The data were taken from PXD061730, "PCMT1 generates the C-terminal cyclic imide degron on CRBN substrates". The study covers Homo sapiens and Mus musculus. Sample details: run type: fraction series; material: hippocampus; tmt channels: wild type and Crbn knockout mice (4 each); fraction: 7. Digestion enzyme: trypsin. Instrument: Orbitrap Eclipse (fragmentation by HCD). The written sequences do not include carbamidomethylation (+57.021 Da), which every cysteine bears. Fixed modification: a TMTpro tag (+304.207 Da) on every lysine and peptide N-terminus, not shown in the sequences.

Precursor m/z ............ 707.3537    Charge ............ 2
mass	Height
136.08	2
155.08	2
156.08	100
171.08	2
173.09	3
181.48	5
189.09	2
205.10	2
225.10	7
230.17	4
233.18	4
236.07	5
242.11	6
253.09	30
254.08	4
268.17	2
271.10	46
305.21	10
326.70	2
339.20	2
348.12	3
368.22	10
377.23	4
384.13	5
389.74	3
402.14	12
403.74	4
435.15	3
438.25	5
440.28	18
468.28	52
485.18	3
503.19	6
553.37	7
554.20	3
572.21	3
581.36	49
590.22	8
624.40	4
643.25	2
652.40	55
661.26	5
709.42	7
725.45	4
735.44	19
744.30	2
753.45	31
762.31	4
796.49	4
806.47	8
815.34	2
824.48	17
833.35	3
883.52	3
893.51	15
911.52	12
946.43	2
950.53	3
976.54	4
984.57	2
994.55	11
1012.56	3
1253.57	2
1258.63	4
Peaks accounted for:
- y(1) +H, 156.08
- y(2) +D, 271.10
- y(3) +M, 402.14
- y(4) +T, 503.19
- y(5) +S, 590.22
- y(6) +A, 661.26
- y(7) +T, 762.31
- y(8) +A, 833.35
- y(9) +L, 946.43
- b(1) +Y, 468.28
- b(2) +L, 581.36
- b(3) +A, 652.40
- b(4) +T, 753.45
- b(5) +A, 824.48
- b(6) +S, 911.52
- b(7) +T, 1012.56
- b(9) +MD, 1258.63
- y(2)-18, 253.09
- y(3)-18, 384.13
- y(4)-18, 485.18
- y(5)-18, 572.21
- y(6)-18, 643.25
- y(7)-18, 744.30
- y(8)-18, 815.34
- b(4)-18, 735.44
- b(5)-18, 806.47
- b(6)-18, 893.51
- b(7)-18, 994.55
- a(1), 440.28
- a(2), 553.37
- a(3), 624.40
- a(4), 725.45
- a(5), 796.49
- a(6), 883.52
- a(7), 984.57
- int. AT-18, 155.08
- int. ST-18, 171.08
- int. AT, 173.09
- int. ST, 189.09
- int. TMD, 348.12
- int. STMD, 435.15
- immonium Y, 136.08
- whole tag, 305.21
Proposed peptide: YLATASTMDH
Confidence: 99%
Monoisotopic mass: 1412.6931 Da
Precursor mass error: -0.1 ppm
Bonds covered: 9 of 9
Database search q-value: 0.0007
Observed mass: 1412.693 Da
Order taken from the database: none